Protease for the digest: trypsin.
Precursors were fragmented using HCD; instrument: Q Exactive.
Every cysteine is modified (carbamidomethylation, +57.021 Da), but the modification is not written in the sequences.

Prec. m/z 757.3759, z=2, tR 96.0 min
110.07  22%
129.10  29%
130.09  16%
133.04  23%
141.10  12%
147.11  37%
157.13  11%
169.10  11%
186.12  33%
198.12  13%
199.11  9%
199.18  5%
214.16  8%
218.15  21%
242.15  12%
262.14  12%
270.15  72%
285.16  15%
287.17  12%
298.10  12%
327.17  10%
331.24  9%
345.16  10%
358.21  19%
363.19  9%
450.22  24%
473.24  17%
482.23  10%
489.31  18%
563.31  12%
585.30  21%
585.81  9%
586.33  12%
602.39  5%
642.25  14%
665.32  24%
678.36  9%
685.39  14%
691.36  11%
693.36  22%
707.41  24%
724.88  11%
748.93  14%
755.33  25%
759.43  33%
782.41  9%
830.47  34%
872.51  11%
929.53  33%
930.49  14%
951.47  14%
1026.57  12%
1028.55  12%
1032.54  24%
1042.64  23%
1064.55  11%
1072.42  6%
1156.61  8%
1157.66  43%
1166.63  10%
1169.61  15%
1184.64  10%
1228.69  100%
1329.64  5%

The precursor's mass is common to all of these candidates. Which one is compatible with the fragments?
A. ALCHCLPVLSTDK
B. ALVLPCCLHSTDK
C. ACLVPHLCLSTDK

Chosen: A (ALCHCLPVLSTDK). Matched b and y ions per candidate: 18 for A, 7 for B and 10 for C.

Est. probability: 0.99
Labelled peaks:
| m/z | ion |
|---|---|
| 110.07 | imm. H |
| 129.10 | y1-H2O |
| 130.09 | y1-NH3 |
| 133.04 | imm. C(cam) |
| 147.11 | y1 |
| 157.13 | a2 |
| 262.14 | y2 |
| 345.16 | b3 |
| 363.19 | y3 |
| 450.22 | y4 |
| 482.23 | b4 |
| 563.31 | y5 |
| 585.30 | y10++ |
| 642.25 | b5 |
| 665.32 | y11++ |
| 755.33 | b6 |
| 759.43 | y7 |
| 872.51 | y8 |
| 951.47 | b8 |
| 1032.54 | y9 |
| 1064.55 | b9 |
| 1169.61 | y10 |
| 1329.64 | y11 |